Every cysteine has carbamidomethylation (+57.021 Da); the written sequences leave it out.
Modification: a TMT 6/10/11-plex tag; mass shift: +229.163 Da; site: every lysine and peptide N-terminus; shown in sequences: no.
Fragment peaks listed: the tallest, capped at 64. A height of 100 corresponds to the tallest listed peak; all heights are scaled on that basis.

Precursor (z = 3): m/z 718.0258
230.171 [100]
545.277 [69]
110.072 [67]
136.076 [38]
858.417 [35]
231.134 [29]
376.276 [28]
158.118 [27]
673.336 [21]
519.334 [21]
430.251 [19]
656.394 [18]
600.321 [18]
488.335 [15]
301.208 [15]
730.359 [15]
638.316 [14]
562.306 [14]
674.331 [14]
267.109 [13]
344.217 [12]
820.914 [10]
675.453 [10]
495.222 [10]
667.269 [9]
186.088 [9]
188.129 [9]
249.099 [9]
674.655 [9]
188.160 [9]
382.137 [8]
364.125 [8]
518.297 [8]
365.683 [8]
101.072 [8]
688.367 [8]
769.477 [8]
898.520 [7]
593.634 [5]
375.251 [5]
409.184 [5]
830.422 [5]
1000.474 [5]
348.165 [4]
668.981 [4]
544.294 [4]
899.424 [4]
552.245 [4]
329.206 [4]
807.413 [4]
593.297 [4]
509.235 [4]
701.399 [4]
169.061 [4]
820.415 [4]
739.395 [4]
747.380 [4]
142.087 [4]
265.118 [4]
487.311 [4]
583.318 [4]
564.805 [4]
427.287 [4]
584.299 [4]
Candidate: AEDQGQYTCKHEDL
Chance of being right: 90%
Elemental formula: C85[13C]8H144N22[15N]2O32S | Calculated monoisotopic mass: 2151.0308 Da | Precursor mass error: +11.5 ppm | Termini: one end was not made by the enzyme | Order not shown by the fragments: Y7-K10, H11-L14
Peak assignments:
101.072 → immonium Q
110.072 → immonium H
136.076 → immonium Y
230.171 → whole tag
301.208 → b1
364.125 → internal HED-18
382.137 → internal HED
430.251 → b2
495.222 → y4-18
545.277 → b3
673.336 → b4
730.359 → b5
739.395 → internal KHED
820.415 → b10(2+)
830.422 → a6
858.417 → b6

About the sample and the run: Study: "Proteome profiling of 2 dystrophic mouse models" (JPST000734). Organism: Mus musculus. Recorded for this sample: strain: C57BL/6 background; material: tibialis anterior muscle; health: mixed: healthy and Duchenne muscular dystrophy models; time: 80 weeks of age; multiplexed genotypes: wild type, mdx, mdx52 (3 mice each); fraction: IEF fraction 57. The enzyme used for digestion was trypsin. Fragment spectra were generated by HCD and measured on Q Exactive.